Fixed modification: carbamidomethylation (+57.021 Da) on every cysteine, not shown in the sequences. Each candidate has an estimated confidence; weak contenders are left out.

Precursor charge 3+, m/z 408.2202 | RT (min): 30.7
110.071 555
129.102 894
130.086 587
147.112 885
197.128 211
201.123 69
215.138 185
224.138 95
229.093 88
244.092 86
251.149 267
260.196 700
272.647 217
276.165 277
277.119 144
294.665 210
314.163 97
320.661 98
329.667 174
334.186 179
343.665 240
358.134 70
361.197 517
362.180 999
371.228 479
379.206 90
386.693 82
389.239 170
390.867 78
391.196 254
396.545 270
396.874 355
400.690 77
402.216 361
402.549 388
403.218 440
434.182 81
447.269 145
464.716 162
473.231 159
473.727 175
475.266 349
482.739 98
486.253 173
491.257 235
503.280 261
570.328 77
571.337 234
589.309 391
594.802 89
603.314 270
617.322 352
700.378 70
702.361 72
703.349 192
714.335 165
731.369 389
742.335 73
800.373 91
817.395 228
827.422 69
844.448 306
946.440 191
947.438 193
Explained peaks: imm(H) at 110.071, y(1)-H2O at 129.102, y(1)-NH3 at 130.086, y(1) at 147.112, b(2)-H2O at 224.138, internal NN at 229.093, internal NE at 244.092, internal LH at 251.149, y(2) at 260.196, b(5)-H2O(2+) at 294.665, internal NNE at 358.134, b(3)-H2O at 361.197, b(3)-NH3 at 362.180, y(3)-H2O at 371.228, b(3) at 379.206, y(3) at 389.239, precursor-H2O(3+) at 402.216, precursor-NH3(3+) at 402.549, b(8)-H2O(2+) at 473.231, b(4)-NH3 at 475.266, y(8)-NH3(2+) at 482.739, y(4)-NH3 at 486.253, y(8)(2+) at 491.257, y(4) at 503.280, b(5)-NH3 at 589.309, y(5) at 617.322, b(6)-H2O at 702.361, b(6)-NH3 at 703.349, y(6)-NH3 at 714.335, y(6) at 731.369, b(7)-NH3 at 817.395, y(7)-NH3 at 827.422, y(7) at 844.448, b(8)-NH3 at 946.440, b(8)-NH3 M+1 at 947.438
First choice: QLHLNNNELK (0.99)
Molecular formula: C52H87N17O17
Calculated mass: 1221.6466 Da
Mass error: -6.4 ppm
Protein match: SLIT and NTRK-like protein 4 (SLITRK4, Q8IW52)
Precursor neutral mass: 1221.639 Da

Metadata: Organism of origin: Homo sapiens. The proteins were cleaved with trypsin. The peptide ions were fragmented by HCD.